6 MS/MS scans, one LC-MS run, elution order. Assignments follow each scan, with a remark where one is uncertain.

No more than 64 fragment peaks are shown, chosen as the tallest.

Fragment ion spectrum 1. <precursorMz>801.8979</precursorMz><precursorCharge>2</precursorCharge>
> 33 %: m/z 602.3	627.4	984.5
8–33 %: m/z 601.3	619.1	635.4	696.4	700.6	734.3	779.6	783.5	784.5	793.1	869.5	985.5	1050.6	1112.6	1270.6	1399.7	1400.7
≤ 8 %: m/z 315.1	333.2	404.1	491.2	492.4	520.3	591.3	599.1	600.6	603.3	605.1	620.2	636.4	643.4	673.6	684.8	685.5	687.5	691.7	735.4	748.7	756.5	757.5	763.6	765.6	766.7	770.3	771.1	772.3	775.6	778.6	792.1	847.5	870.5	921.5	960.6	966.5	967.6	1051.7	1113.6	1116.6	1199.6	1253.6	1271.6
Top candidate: no peptide assigned

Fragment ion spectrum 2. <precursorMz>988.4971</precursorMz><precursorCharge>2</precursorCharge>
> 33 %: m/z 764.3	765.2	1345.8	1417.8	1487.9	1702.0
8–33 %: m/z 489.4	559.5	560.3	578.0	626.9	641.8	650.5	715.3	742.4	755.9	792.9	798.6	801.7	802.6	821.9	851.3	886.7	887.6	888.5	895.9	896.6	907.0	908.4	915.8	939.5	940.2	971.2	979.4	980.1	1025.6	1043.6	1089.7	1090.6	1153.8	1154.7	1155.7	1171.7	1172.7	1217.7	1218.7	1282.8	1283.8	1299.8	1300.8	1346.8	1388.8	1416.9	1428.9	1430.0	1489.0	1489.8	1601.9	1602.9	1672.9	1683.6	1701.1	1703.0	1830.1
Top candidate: VSFDVEQGARGAQAAN(+0.98)VQK (confidence 0.50) / VSFDVEQGARGAQAANVQ(+0.98)K (confidence 0.30) / VSFDVEQGARGAQ(+0.98)AANVQK (confidence 0.15)
Peak assignments for the leading candidate: [(489.4, "y4"), (560.3, "y5"), (650.5, "y13 2+"), (742.4, "y7-NH3"), (764.3, "y15 2+"), (887.6, "y9"), (888.5, "y9 M+1"), (915.8, "b18 2+"), (1025.6, "y10-H2O"), (1043.6, "y10"), (1089.7, "b10"), (1090.6, "b10 M+1"), (1153.8, "y12-H2O"), (1171.7, "y12"), (1172.7, "y12 M+1"), (1217.7, "b12"), (1218.7, "b12 M+1"), (1282.8, "y13-NH3"), (1283.8, "y13-NH3 M+1"), (1299.8, "y13"), (1300.8, "y13 M+1"), (1345.8, "b13"), (1346.8, "b13 M+1"), (1388.8, "a14"), (1416.9, "b14"), (1417.8, "b14 M+1"), (1428.9, "y14"), (1430.0, "y14 M+1"), (1487.9, "b15"), (1489.0, "b15 M+1"), (1702.0, "b17"), (1703.0, "b17 M+1"), (1830.1, "b18")]

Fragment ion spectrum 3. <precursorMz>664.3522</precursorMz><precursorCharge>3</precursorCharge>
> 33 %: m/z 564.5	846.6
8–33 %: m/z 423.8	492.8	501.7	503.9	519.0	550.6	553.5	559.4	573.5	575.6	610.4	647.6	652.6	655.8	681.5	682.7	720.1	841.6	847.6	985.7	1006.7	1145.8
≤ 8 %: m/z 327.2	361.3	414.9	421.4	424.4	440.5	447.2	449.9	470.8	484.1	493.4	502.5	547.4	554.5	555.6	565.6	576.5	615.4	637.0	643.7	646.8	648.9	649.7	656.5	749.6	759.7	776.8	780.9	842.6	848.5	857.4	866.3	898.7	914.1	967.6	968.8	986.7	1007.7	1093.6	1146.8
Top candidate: (+57.02)-LRLLGAC(+57.02)GSC(+57.02)PSSTITLK (confidence 0.70) / none of these (confidence 0.30)
Peak assignments: [(327.2, "b2"), (361.3, "y3"), (440.5, "b3"), (493.4, "b9 2+"), (503.9, "y9 2+"), (547.4, "y10 2+"), (553.5, "b4"), (554.5, "b4 M+1"), (564.5, "b10-H2O 2+"), (573.5, "b10 2+"), (575.6, "y5"), (576.5, "y5 M+1"), (610.4, "b5"), (655.8, "y12 2+"), (681.5, "b6"), (682.7, "b6 M+1"), (720.1, "y14 2+"), (749.6, "y7"), (759.7, "b14 2+"), (776.8, "y15 2+"), (841.6, "b7"), (842.6, "b7 M+1"), (846.6, "y8"), (847.6, "y8 M+1"), (898.7, "b8"), (985.7, "b9"), (986.7, "b9 M+1"), (1006.7, "y9"), (1007.7, "y9 M+1"), (1093.6, "y10"), (1145.8, "b10"), (1146.8, "b10 M+1")]

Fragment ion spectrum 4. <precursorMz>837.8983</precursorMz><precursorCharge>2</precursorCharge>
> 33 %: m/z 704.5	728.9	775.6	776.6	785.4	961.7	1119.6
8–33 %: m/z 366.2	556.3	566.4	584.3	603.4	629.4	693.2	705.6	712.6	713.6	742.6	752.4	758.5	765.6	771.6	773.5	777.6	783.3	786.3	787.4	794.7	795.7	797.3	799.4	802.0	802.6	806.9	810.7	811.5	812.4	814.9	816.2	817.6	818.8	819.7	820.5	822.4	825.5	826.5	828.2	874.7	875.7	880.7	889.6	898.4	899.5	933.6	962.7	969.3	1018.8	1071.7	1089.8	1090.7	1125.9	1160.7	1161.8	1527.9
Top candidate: TPEEVTEFLSEH(+57.02)IS (confidence 0.45) / TPEEVTEFLSE(+57.02)HIS (confidence 0.30) / none of these (confidence 0.25)
Peak assignments for the leading candidate: [(556.3, "b5"), (629.4, "y5"), (728.9, "b12 2+"), (742.6, "y6"), (785.4, "b13 2+"), (889.6, "y7"), (933.6, "b8"), (1018.8, "y8"), (1119.6, "y9")]

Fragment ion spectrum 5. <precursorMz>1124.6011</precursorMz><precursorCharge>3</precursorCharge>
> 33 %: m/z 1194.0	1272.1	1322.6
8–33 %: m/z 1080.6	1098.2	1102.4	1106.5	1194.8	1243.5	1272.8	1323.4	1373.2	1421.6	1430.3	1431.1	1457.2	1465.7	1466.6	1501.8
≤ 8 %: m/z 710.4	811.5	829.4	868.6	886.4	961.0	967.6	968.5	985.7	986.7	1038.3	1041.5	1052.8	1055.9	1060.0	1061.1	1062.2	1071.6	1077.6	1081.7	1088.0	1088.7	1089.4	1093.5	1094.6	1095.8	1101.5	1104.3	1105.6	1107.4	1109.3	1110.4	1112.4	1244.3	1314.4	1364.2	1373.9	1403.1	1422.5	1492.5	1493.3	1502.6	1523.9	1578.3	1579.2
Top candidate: GIAQAAN(+0.98)TTGVPVIFGIVTTEN(+0.98)IEQAIERAGTK (confidence 0.20) / GIAQ(+0.98)AANTTGVPVIFGIVTTEN(+0.98)IEQAIERAGTK (confidence 0.20) / GIAQAAN(+0.98)TTGVPVIFGIVTTENIEQAIERAGTK via the M+1 peak (confidence 0.20) / GIAQAAN(+0.98)TTGVPVIFGIVTTENIEQ(+0.98)AIERAGTK (confidence 0.10) / none of these (confidence 0.30)
Peak assignments for the leading candidate: [(710.4, "b8-H2O"), (829.4, "b9"), (886.4, "b10"), (985.7, "b11"), (986.7, "b11 M+1"), (1102.4, "y10"), (1194.0, "y22 2+"), (1243.5, "y23 2+"), (1272.1, "y24 2+"), (1322.6, "y25 2+"), (1373.2, "y26 2+"), (1457.2, "y28-H2O 2+"), (1466.6, "y28 2+"), (1501.8, "y29 2+")]

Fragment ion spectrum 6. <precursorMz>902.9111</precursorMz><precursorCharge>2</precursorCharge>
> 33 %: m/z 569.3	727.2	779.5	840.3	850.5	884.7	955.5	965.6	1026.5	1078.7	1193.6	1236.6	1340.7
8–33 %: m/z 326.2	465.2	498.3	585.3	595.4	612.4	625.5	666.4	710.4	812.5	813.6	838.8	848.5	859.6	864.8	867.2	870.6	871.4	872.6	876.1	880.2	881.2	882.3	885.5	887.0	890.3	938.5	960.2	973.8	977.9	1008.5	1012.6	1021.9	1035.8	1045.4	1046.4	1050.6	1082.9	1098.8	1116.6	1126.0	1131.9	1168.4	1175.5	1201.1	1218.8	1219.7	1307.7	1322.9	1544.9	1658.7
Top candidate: (+26.02)-LWGDAPLADLDFGM(+15.99)NQ (confidence 0.90)
Intensity explained: 61% | Backbone bonds with an ion: 12 of 15
Peak assignments: [(326.2, "b2"), (465.2, "y4"), (498.3, "b4"), (569.3, "b5"), (612.4, "y5"), (666.4, "b6"), (727.2, "y6"), (779.5, "b7"), (840.3, "y7"), (850.5, "b8"), (938.5, "y8-NH3"), (955.5, "y8"), (965.6, "b9"), (1026.5, "y9"), (1050.6, "a10"), (1078.7, "b10"), (1175.5, "b11-H2O"), (1193.6, "b11"), (1236.6, "y11"), (1307.7, "y12"), (1340.7, "b12"), (1544.9, "b14"), (1658.7, "b15")]

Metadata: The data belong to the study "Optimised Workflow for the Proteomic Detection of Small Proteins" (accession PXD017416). organism=Bacillus subtilis subsp. subtilis str. 168. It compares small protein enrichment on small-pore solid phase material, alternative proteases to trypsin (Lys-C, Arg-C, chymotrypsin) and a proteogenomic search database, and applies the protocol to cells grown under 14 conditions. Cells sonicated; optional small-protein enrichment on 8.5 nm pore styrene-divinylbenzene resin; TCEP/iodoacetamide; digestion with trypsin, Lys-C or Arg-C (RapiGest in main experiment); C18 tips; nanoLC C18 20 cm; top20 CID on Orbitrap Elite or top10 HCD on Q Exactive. Conditions of this sample: strain: 168 trp+; material: cells (intracellular proteins); extract: Lys-C digest; method: LTQ Orbitrap Elite, CID. For digestion, trypsin was used. How were the ions fragmented? By CID. The fragment scans are low resolution (about ±0.5 m/z).